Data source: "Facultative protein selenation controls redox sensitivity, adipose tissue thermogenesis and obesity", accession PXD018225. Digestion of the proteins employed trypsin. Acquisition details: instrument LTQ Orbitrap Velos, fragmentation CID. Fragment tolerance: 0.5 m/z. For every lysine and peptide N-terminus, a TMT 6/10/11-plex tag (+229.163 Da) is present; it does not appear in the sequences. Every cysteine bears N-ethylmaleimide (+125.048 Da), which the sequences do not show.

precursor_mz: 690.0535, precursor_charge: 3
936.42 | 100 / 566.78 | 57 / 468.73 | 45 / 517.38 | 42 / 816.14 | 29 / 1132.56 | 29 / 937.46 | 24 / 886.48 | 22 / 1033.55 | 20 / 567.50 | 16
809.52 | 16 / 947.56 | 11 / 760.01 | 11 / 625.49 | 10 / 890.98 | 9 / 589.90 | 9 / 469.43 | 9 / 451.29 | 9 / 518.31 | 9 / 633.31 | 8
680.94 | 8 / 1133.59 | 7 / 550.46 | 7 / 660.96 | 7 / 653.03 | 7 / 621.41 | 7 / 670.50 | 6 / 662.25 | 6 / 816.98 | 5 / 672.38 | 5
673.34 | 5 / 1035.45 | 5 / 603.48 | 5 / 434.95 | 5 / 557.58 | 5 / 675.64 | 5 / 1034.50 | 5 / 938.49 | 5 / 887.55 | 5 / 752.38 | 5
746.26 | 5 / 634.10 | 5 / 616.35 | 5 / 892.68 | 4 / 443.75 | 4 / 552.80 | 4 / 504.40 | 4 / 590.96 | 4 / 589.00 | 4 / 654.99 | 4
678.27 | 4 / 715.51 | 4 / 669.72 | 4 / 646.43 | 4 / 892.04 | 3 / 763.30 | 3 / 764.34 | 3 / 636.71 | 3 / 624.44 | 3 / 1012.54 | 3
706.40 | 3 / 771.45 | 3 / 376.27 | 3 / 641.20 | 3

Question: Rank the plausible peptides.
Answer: DVLLTDFVPSMAVYIR
How sure: 0.99
Next best: none

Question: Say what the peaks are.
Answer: 936.42 y8+, 566.78 b8++, 468.73 y8++, 517.38 b7++, 1132.56 b8+, 937.46 y8+ iso1, 886.48 b6+, 1033.55 b7+, 809.52 b13++, 947.56 b15++, 760.01 b12++, 890.98 b14++, 451.29 y3+, 1133.59 b8+ iso1, 550.46 y4+, 621.41 y5+, 670.50 b4+, 1035.45 y9+, 1034.50 b7+ iso1, 887.55 b6+ iso1, 752.38 y6+, 771.45 b5+

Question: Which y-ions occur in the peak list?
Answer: y3, y4, y5, y6, y8 and y9.

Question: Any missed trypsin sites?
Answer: No missed sites.

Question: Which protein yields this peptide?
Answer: Dehydrogenase/reductase SDR family member 7B (Dhrs7b, Q99J47), residues 284 to 299.